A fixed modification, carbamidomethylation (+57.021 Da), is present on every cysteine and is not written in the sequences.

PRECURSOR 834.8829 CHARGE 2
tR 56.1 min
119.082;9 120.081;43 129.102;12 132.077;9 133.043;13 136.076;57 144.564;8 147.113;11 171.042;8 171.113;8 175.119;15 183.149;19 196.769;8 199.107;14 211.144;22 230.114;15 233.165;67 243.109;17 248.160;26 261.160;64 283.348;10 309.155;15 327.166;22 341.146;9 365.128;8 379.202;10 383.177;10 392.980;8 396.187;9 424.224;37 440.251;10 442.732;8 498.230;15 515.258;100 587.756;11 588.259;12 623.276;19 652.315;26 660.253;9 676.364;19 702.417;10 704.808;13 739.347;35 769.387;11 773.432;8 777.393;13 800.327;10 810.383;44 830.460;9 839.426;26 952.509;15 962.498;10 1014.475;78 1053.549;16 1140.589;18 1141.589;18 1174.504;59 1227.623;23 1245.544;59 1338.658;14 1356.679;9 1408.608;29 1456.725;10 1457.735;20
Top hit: FLYACGFASHPNER
ID confidence: 99%
Lower-ranked matches: none found
Molecular formula: C75H105N21O21S
Calculated mass: 1667.7515 Da
Error: -0.1 ppm
Explained intensity: 59%
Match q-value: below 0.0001
From protein: Vitellogenin domain-containing protein (mttp, A0A8C4DHA7)
Protein positions: 424-437
Species: Dicentrarchus labrax
Neutral mass: 1667.751 Da
Order not fixed by the main ion series: F1-L2, G6-F7, P11-E13
Matched peaks: 515.258 [y4], 1014.475 [y9], 233.165 [a2], 261.160 [b2], 1174.504 [y10], 1245.544 [y11], 136.076 [immonium Y], 810.383 [y7], 120.081 [immonium F], 424.224 [b3], 739.347 [y6], 1408.608 [y12], 652.315 [y5], 623.276 [y11 2+], 498.230 [y4-NH3], 175.119 [y1], 133.043 [immonium C(cam)], 704.808 [y12 2+], 588.259 [y10 2+ iso1], 587.756 [y10 2+], 341.146 [PNE internal], 365.128 [CGF internal]
Likely also present: LPTQSSTLYSNNITK, 2+, precursor 833.94. Ions: 147.113 [y1], 211.144 [b2], 248.160 [y2], 440.251 [b4], 676.364 [y6], 839.426 [y7], 952.509 [y8], 1140.589 [y10], 1227.623 [y11], 1456.725 [y13]

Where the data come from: Material from Dicentrarchus labrax was analysed. The sample: material: liver; time: 85 days of feeding. The digestion used trypsin. Acquired on Q Exactive.